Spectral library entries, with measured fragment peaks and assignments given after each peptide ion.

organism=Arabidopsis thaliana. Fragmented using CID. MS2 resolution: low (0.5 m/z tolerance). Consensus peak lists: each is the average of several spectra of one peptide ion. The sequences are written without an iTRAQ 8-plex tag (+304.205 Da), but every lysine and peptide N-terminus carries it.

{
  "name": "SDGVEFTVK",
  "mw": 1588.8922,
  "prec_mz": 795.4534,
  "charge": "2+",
  "data": {"374.2": 0.067, "418.5": 0.120, "451.4": [0.423, "y1"], "452.3": [0.074, "y1 13C"], "489.4": [0.073, "b2-H2O"], "506.7": 0.117, "507.3": [0.845, "b2"], "508.4": [0.129, "b2 13C"], "640.3": 0.070, "651.6": [0.090, "y3"], "663.5": [0.224, "b4"], "665.5": 0.071, "681.4": 0.112, "723.8": 0.064, "724.6": 0.093, "740.9": 0.082, "754.0": 0.064, "773.2": 0.064, "776.6": 0.103, "777.7": 0.120, "779.5": 0.079, "785.0": 0.065, "785.9": 0.536, "786.7": [1.000, "prec-H2O^2+"], "910.7": 0.123, "927.7": [0.097, "y5"], "939.6": [0.124, "b6"], "949.7": 0.077, "995.8": 0.064, "1022.6": [0.146, "b7-H2O"], "1082.9": 0.126, "1083.6": [0.823, "y7"], "1084.7": [0.371, "y7 13C"], "1121.6": [0.250, "b8-H2O"], "1122.7": [0.082, "b8-H2O 13C"], "1138.6": 0.084, "1139.7": [0.191, "b8"], "1140.6": [0.120, "b8 13C"], "1156.9": 0.064, "1173.7": 0.130, "1183.7": 0.067, "1198.8": [0.104, "y8"], "1199.8": [0.085, "y8 13C"], "1266.7": 0.085, "1267.7": 0.154, "1268.8": 0.101, "1283.6": 0.070, "1284.7": 0.515, "1285.7": 0.841, "1286.8": 0.697, "1367.9": 0.069, "1368.8": 0.103, "1369.7": 0.091, "1370.6": 0.258, "1371.7": 0.355, "1372.9": 0.182, "1428.9": 0.074, "1444.0": 0.093, "1444.9": 0.094, "1445.7": 0.110, "1446.8": 0.088, "1447.8": 0.120, "1448.8": 0.073, "1450.0": 0.063}
}
Certainty: good